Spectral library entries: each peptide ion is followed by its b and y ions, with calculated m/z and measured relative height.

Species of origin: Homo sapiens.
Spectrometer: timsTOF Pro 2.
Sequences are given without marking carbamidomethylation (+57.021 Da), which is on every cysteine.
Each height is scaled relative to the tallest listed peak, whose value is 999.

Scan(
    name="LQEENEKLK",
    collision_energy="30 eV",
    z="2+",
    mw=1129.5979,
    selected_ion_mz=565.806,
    ms2=[(371.193,300,"b3"),(388.292,238,"y3"),(517.334,274,"y4"),(631.377,290,"y5"),(743.321,176,"b6"),(760.420,357,"y6"),(871.416,243,"b7"),(889.463,999,"y7"),(984.500,269,"b8"),(1017.521,109,"y8")]
)

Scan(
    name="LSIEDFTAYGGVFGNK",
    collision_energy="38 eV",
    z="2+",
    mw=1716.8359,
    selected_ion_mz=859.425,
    ms2=[(314.207,292,"b3"),(318.177,359,"y3"),(443.250,384,"b4"),(465.246,348,"y4"),(558.277,297,"b5"),(564.314,348,"y5"),(621.336,225,"y6"),(678.357,538,"y7"),(705.345,205,"b6"),(806.393,56,"b7"),(841.420,999,"y8"),(877.430,164,"b8"),(912.457,348,"y9"),(1013.505,481,"y10"),(1040.494,102,"b9"),(1097.515,266,"b10"),(1154.536,51,"b11"),(1160.573,389,"y11"),(1275.600,51,"y12"),(1404.643,251,"y13"),(1517.727,149,"y14")]
)

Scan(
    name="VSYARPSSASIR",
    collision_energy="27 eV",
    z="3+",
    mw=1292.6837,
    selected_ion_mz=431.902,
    ms2=[(288.203,25,"y2"),(359.198,48,"y7²⁺"),(375.235,59,"y3"),(437.249,38,"y8²⁺"),(446.272,95,"y4"),(472.767,145,"y9²⁺"),(533.304,35,"y5"),(554.299,323,"y10²⁺"),(597.815,999,"y11²⁺"),(620.336,50,"y6"),(674.362,17,"b6"),(717.389,134,"y7"),(761.394,39,"b7"),(873.490,7,"y8")]
)

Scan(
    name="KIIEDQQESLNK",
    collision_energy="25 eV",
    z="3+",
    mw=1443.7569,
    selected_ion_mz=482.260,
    ms2=[(261.156,398,"y2"),(355.270,204,"b3"),(364.203,951,"b6²⁺"),(423.719,524,"y7²⁺"),(461.272,524,"y4"),(484.313,369,"b4"),(590.314,999,"y5"),(599.340,582,"b5"),(602.296,388,"y10²⁺"),(718.373,194,"y6"),(727.398,330,"b6"),(855.457,320,"b7")]
)

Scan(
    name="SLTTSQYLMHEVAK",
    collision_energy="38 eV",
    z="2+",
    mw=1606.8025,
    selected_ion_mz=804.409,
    ms2=[(302.171,813,"b3"),(317.218,423,"y3"),(403.219,500,"b4"),(446.261,500,"y4"),(490.251,593,"b5"),(583.320,525,"y5"),(618.309,483,"b6"),(714.360,483,"y6"),(781.373,330,"b7"),(827.444,999,"y7"),(894.457,525,"b8"),(990.508,508,"y8"),(1025.497,601,"b9"),(1118.566,491,"y9"),(1162.556,85,"b10"),(1205.598,593,"y10"),(1291.599,390,"b11"),(1306.646,279,"y11"),(1390.667,466,"b12"),(1407.694,660,"y12"),(1461.704,93,"b13")]
)

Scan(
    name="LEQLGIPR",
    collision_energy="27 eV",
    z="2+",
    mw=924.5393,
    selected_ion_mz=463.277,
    ms2=[(243.134,72,"b2"),(272.172,120,"y2"),(371.193,210,"b3"),(385.256,65,"y3"),(442.277,773,"y4"),(484.277,55,"b4"),(541.298,47,"b5"),(555.361,338,"y5"),(683.420,999,"y6"),(751.435,51,"b7"),(812.462,433,"y7")]
)